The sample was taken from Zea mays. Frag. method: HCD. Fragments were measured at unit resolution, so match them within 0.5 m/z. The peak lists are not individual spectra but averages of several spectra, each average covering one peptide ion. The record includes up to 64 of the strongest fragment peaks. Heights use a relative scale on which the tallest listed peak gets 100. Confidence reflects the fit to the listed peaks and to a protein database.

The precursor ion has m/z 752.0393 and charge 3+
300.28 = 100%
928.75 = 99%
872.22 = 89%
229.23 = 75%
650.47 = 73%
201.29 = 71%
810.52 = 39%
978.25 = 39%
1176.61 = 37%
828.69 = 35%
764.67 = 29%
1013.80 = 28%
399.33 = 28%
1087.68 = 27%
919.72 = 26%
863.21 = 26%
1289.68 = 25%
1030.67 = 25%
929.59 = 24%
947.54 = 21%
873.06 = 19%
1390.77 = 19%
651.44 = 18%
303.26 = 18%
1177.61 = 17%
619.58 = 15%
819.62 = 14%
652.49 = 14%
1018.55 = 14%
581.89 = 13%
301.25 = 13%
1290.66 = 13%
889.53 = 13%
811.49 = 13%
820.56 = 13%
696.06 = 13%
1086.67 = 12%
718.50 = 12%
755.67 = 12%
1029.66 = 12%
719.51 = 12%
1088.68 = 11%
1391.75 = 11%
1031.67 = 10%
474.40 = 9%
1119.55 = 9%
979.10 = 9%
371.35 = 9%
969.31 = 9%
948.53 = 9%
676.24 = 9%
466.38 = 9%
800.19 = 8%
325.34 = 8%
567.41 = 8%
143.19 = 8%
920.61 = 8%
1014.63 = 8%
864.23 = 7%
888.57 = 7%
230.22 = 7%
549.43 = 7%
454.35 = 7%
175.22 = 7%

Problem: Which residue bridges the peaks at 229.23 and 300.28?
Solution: Peak-to-peak difference 71.05; matches alanine (A), residue mass 71.04.

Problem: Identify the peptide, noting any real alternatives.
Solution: DLAVLSGAHTLGTAHC(+57.02)PSYAGR (near certain, 99%)

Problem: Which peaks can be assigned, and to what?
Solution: 143.19 y3-H2O^2+, 175.22 y1, 201.29 a2, 229.23 b2, 300.28 b3, 303.26 y3, 371.35 a4, 399.33 b4, 466.38 y4, 474.40 y8^2+ or b10-H2O^2+, 581.89 y17^3+, 650.47 y6, 651.44 y6 iso1, 676.24 y20^3+, 696.06 y13^2+, 755.67 y14-H2O^2+, 764.67 y14^2+, 800.19 y15^2+, 810.52 y7, 811.49 y7 iso1, 819.62 y16-H2O^2+, 828.69 y16^2+, 863.21 y17-H2O^2+, 872.22 y17^2+, 919.72 y18-H2O^2+, 928.75 y18^2+, 947.54 y8, 948.53 y8 iso1, 969.31 y19-H2O^2+, 978.25 y19^2+, 1013.80 y20^2+, 1018.55 y9, 1119.55 y10, 1176.61 y11, 1177.61 y11 iso1, 1289.68 y12, 1290.66 y12 iso1, 1390.77 y13, 1391.75 y13 iso1

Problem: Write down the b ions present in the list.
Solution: b2, b3 and b4.